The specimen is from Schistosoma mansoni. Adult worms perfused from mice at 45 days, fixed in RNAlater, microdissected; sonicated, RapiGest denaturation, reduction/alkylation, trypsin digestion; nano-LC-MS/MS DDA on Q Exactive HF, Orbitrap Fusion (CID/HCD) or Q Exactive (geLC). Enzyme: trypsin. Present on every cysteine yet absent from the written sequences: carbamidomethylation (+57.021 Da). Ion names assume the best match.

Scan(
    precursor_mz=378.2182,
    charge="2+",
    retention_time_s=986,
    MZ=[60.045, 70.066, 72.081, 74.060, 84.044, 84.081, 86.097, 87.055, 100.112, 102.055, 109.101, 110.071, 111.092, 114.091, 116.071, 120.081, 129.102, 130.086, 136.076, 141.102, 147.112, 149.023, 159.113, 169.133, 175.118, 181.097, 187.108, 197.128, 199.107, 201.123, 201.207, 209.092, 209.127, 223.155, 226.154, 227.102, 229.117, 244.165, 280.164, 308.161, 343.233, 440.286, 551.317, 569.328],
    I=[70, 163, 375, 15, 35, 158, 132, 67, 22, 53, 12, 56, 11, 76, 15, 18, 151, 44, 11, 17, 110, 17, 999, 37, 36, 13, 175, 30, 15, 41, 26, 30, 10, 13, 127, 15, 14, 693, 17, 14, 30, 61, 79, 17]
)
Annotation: {"y1 +K": 147.112, "y2 +P": 244.165, "y3 +V": 343.233, "y4 +P": 440.286, "y5 +E": 569.328, "b2 +SV": 187.108, "y1-H2O": 129.102, "y1-NH3": 130.086, "y2-H2O": 226.154, "y5-H2O": 551.317, "a1": 60.045, "a2": 159.113, "int. PV-CO": 169.133, "int. PV": 197.128, "int. EP-CO": 199.107, "int. VE-CO": 201.123, "int. EP-H2O": 209.092, "int. EP": 227.102, "int. VE": 229.117, "imm. P": 70.066, "imm. V": 72.081, "imm. E-H2O": 84.044, "imm. K-NH3": 84.081, "imm. E": 102.055}
First choice: SVEPVPK
Confidence in the match: 99%
Modifications: none
Calculated mass: 754.4225 Da
Bond coverage: 5 of 6
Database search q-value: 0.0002
Residues the ladder does not order: S1-V2